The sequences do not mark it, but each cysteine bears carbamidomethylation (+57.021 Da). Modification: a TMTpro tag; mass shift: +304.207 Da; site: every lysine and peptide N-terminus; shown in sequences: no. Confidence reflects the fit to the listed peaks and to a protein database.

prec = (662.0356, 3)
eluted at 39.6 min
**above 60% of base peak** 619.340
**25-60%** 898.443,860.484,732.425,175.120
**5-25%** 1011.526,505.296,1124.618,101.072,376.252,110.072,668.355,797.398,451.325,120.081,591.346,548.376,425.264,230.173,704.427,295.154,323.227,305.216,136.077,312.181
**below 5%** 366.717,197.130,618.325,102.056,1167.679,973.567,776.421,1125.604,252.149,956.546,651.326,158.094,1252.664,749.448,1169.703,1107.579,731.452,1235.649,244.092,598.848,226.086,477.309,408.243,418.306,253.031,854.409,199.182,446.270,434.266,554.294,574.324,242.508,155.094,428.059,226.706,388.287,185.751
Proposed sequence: AENLQLLTENELHR (firm)
Modified residues: only the fixed ones | Formula: C79[13C]7H143N23[15N]2O28 | Calculated mass: 1983.0710 Da | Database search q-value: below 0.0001 | Source protein: Protein HEXIM1 (Hexim1, Q8R409) | Location: 331-344 | Residues the ladder does not order: N10-E11
Fragment matches: 101.072 is imm(Q); 102.056 is imm(E); 110.072 is imm(H); 158.094 is y1-NH3; 175.120 is y1; 226.086 is internal EN-H2O; 244.092 is internal EN; 295.154 is y2-NH3; 305.216 is intact tag; 312.181 is y2; 376.252 is b1; 425.264 is y3; 505.296 is b2; 591.346 is a3; 618.325 is y10-NH3++; 619.340 is b3; 651.326 is y5-NH3; 668.355 is y5; 704.427 is a4; 732.425 is b4; 797.398 is y6; 860.484 is b5; 898.443 is y7; 956.546 is b6-NH3; 973.567 is b6; 1011.526 is y8; 1107.579 is y9-NH3; 1124.618 is y9; 1169.703 is b8-H2O; 1235.649 is y10-NH3; 1252.664 is y10

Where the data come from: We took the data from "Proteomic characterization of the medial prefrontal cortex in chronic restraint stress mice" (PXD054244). Taxonomy: Mus musculus. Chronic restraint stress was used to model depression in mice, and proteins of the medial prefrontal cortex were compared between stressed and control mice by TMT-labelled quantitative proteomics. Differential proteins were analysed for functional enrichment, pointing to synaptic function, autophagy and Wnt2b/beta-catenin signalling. The sample: material: medial prefrontal cortex. Peptides were produced with trypsin as the protease. The peptides were measured on Orbitrap Fusion Lumos.